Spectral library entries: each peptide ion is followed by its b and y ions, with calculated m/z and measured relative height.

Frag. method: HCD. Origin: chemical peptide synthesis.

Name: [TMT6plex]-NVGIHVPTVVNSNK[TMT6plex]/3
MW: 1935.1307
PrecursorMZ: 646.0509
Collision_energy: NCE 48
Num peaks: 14
344.213 23 b1
375.727 15 b5^2
376.276 12 y1
425.261 2 b6^2
443.282 18 b2
490.319 8 y2
500.303 100 b3
577.351 11 y3
613.387 74 b4
691.394 11 y4
750.446 11 b5
790.462 6 y5
889.530 1 y6
1087.631 2 y8

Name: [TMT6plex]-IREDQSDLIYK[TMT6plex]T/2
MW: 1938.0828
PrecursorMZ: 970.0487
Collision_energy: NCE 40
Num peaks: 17
343.254 34 b1
477.323 29 y2
499.355 16 b2
537.275 34 b7^2
593.817 5 b8^2
628.398 12 b3
640.387 32 y3
650.359 5 b9^2
743.425 100 b4
753.471 10 y4
866.555 20 y5
910.520 10 b11^2
958.516 4 b6
1073.542 93 b7
1186.627 10 b8
1299.711 8 b9
1462.774 7 b10

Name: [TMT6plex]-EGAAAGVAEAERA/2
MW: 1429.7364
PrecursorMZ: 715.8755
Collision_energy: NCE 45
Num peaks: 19
246.156 27 y2
359.213 28 b1
375.199 23 y3
416.234 24 b2
446.236 28 y4
487.271 36 b3
558.308 39 b4
575.278 9 y5
629.346 25 b5
646.315 6 y6
686.367 100 b6
785.435 32 b7
802.405 7 y8
856.473 19 b8
873.442 13 y9
944.480 8 y10
985.515 9 b9
1015.517 4 y11
1072.538 22 y12

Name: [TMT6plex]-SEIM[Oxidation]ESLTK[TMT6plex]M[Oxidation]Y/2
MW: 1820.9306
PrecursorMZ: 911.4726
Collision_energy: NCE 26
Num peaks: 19
317.202 36 b1
329.117 5 y2
446.245 100 b2
559.329 85 b3
686.374 28 y3
706.364 22 b4
747.418 88 b9^2
787.422 32 y4
820.936 58 b10^2
835.407 40 b5
900.506 19 y5
922.439 21 b6
987.538 41 y6
1035.523 24 b7
1116.581 23 y7
1136.571 22 b8
1263.616 19 y8
1376.700 14 y9
1505.743 6 y10

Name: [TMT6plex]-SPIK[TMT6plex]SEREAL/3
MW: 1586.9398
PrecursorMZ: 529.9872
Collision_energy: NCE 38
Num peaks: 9
132.102 33 y1
203.139 20 y2
317.202 93 b1
442.802 100 b4^2
488.283 27 y4
531.311 7 y7^2
550.839 60 b6^2
636.380 80 y9^2
704.357 7 y6

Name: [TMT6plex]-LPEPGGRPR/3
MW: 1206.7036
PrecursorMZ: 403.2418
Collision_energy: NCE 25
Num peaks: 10
175.119 2 y1
272.172 2 y2
320.188 100 y6^2
343.254 13 b1
433.236 8 y8^2
468.777 1 b7^2
517.303 3 b8^2
542.316 1 y5
569.350 42 b3
639.369 3 y6

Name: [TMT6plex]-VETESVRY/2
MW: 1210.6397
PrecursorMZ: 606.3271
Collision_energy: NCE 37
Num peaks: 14
182.081 12 y1
329.239 21 b1
338.182 8 y2
437.251 4 y3
458.281 26 b2
515.790 35 b7^2
524.283 50 y4
559.329 22 b3
653.325 6 y5
688.371 72 b4
754.373 33 y6
775.404 100 b5
874.472 33 b6
883.416 41 y7

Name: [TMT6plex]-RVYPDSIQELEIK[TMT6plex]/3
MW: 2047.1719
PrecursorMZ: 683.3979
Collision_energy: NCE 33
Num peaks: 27
193.639 1 b1^2
324.705 4 b3^2
366.247 2 y4^2
373.232 2 b4^2
376.276 65 y1
386.271 3 b1
430.745 100 b5^2
474.261 29 b6^2
485.340 2 b2
489.360 59 y2
494.797 1 y6^2
530.803 23 b7^2
594.832 64 b8^2
618.402 55 y3
648.403 5 b3
659.354 89 b9^2
700.895 1 y10^2
715.896 24 b10^2
731.486 29 y4
780.417 24 b11^2
836.959 4 b12^2
860.529 20 y5
947.515 11 b6
988.588 7 y6
1060.599 7 b7
1188.704 7 y8
1317.700 3 b9